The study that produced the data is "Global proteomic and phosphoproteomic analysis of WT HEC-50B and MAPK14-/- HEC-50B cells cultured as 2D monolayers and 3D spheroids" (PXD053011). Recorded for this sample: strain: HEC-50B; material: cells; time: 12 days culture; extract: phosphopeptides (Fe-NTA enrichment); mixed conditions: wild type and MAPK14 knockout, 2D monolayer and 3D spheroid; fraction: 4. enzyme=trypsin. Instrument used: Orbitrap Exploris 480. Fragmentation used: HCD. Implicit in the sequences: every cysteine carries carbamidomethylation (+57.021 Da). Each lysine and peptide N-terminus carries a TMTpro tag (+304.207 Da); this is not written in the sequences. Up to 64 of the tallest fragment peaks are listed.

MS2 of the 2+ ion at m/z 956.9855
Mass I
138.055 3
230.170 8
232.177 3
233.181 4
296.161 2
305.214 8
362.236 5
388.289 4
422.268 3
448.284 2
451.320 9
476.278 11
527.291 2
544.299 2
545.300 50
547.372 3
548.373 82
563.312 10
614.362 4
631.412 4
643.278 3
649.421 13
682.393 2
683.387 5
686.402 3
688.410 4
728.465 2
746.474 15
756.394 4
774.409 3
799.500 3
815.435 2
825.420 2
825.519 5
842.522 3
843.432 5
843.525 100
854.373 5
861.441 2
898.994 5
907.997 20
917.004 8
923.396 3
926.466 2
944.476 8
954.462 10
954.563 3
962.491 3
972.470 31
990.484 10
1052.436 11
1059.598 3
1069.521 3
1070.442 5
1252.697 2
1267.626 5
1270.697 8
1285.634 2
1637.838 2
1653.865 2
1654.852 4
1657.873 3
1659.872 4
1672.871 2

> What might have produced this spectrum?
  GNS[+79.9663]PNSEPPTPK - near certain

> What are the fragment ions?
internal PPT 296.161
intact tag 305.214
b1 362.236
a2 448.284
y1 451.320
b2 476.278
b3-98 545.300
y2 548.373
y3-18 631.412
b3 643.278
y3 649.421
y4-18 728.465
y4 746.474
b5-98 756.394
y5-18 825.519
b6-98 843.432
y5 843.525
b5 854.373
parent-98^2 907.997
b6-18 923.396
y6-18 954.563
b7-98 972.470
b7-18 1052.436
y7 1059.598
b8-98 1069.521
b7 1070.442
y9-18 1252.697
b10-98 1267.626
y9 1270.697

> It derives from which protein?
Protein PRRC2A (PRRC2A, P48634), residues 378 to 389.

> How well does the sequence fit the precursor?
-1.3 ppm, based on a calculated m/z of 956.9867.